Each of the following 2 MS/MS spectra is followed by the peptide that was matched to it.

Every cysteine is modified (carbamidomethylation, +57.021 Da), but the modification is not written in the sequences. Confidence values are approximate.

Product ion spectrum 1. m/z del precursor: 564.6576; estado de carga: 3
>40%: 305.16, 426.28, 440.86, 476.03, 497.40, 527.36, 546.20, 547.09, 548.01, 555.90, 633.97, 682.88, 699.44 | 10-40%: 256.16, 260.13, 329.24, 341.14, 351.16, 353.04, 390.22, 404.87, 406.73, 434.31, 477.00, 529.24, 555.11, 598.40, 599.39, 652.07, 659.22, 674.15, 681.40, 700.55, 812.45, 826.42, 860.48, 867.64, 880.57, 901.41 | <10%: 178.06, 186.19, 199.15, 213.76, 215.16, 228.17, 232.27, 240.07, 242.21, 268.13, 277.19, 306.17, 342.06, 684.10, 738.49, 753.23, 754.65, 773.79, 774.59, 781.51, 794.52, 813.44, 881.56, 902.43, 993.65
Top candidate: PSSISVKLVAAESLYK
Certainty: fairly high
Lower-ranked matches: -
Molecular formula: C77H130N18O24
Calculated monoisotopic mass: 1690.9505 Da
Bonds covered: 6 of 15
Protein: E3 ubiquitin-protein ligase RSP5 (RSP5, P39940)
Residues the ladder does not order: P1-S2, S3-K7, E12-Y15
Peaks accounted for: y7 781.51, y8 880.57, y8 2+ 440.86, y9 993.65, y9 2+ 497.40, y14 2+ 754.65, b7 699.44, b8 812.45, b8 2+ 406.73, b11 2+ 527.36, b15 2+ 773.79, b7-H2O 681.40, b8-H2O 794.52, b7 iso1 700.55, b8 iso1 813.44, y8 iso1 881.56

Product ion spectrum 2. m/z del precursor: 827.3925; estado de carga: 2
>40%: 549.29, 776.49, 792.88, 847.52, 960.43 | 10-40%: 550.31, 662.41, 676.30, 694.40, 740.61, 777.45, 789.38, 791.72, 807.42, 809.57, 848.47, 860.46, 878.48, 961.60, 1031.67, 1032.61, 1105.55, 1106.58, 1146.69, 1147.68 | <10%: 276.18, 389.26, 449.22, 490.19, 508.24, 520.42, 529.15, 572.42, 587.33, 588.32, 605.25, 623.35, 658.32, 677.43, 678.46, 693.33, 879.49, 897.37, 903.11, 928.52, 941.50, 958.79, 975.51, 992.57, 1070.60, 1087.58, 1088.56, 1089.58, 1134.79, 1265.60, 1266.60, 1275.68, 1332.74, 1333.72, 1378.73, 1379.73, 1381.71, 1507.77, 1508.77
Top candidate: SSFGEDALANLCIEK
Certainty: high
Lower-ranked matches: -
Molecular formula: C70H112N18O26S
Calculated monoisotopic mass: 1652.7716 Da
Bonds covered: 13 of 14
Protein: Coatomer subunit beta (SEC26, P41810)
Residues the ladder does not order: none
Peaks accounted for: y2 276.18, y3 389.26, y4 549.29, y5 662.41, y6 776.49, y7 847.52, y8 960.43, y9 1031.67, y10 1146.69, y11 1275.68, y12 1332.74, y13 2+ 740.61, b5 508.24, b6 623.35, b7 694.40, b8 807.42, b9 878.48, b10 992.57, b11 1105.55, b12 1265.60, b13 1378.73, b14 1507.77, b5-H2O 490.19, b6-H2O 605.25, b7-H2O 676.30, b8-H2O 789.38, b9-H2O 860.46, b10-NH3 975.51, b11-H2O 1087.58, b11-NH3 1088.56, y4 iso1 550.31, b7-H2O iso1 677.43, y6 iso1 777.45, y7 iso1 848.47, b9 iso1 879.49, y8 iso1 961.60, y9 iso1 1032.61, b11-NH3 iso1 1089.58, b11 iso1 1106.58, y10 iso1 1147.68, b12 iso1 1266.60, y12 iso1 1333.72, b13 iso1 1379.73, b14 iso1 1508.77

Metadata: Organism(s): Saccharomyces cerevisiae. Proteins were cut into peptides with trypsin. Instrument: Orbitrap Fusion. Fragment masses are of low resolution, good to about 0.5 m/z.